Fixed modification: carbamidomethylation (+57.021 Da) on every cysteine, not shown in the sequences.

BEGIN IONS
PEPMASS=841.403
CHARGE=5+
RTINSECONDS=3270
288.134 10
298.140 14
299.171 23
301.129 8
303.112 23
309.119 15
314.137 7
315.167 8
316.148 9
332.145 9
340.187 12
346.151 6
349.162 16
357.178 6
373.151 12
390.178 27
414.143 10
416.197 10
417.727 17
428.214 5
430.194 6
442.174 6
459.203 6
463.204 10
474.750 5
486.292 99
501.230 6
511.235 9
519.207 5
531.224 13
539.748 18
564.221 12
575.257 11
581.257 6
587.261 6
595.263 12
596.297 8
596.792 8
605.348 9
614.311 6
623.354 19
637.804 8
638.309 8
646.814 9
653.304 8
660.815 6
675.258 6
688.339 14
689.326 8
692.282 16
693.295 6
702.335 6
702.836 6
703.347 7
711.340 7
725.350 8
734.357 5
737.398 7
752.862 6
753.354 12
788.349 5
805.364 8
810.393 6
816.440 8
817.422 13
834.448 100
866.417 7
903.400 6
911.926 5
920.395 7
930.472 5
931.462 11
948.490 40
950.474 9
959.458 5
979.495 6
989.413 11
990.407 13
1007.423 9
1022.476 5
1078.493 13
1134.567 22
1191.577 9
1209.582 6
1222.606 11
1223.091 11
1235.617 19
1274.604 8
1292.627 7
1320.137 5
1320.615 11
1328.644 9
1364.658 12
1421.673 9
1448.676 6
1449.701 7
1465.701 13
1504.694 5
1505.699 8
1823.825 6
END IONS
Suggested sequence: FNQCQLDTINALEPDHRVESEAGLTETWNPNHPELK
How sure: 90%
Could also be: none found
PTMs: only the fixed ones
Elemental formula: C181H276N52O62S
Calculated monoisotopic mass: 4201.9763 Da
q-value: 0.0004
Measured neutral mass: 4201.979 Da
Peaks accounted for: 288.134 [internal TW], 298.140 [internal VES-H2O], 299.171 [internal INA], 301.129 [internal WN], 314.137 [internal TET-H2O], 316.148 [internal VES], 332.145 [internal TET], 340.187 [internal LEP], 349.162 [internal PNH], 357.178 [internal QLD], 373.151 [b3-NH3], 390.178 [b3], 417.727 [y7^2], 428.214 [internal NALE], 463.204 [internal NPNH], 474.750 [y8^2], 486.292 [y4], 575.257 [internal PNHPE], 605.348 [y5-H2O], 623.354 [y5], 688.339 [internal PNHPEL], 734.357 [internal PDHRVE], 737.398 [y6], 816.440 [y7-H2O], 817.422 [y7-NH3], 834.448 [y7], 930.472 [y8-H2O], 931.462 [y8-NH3], 948.490 [y8], 989.413 [b8-H2O], 990.407 [b8-NH3], 1007.423 [b8], 1134.567 [y9], 1222.606 [y21^2], 1235.617 [y10], 1320.137 [y23-NH3^2], 1328.644 [y23^2], 1364.658 [y11], 1448.676 [y12-NH3], 1449.701 [y25^2], 1465.701 [y12]

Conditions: The peptides result from digestion with trypsin. Dissociation method: HCD.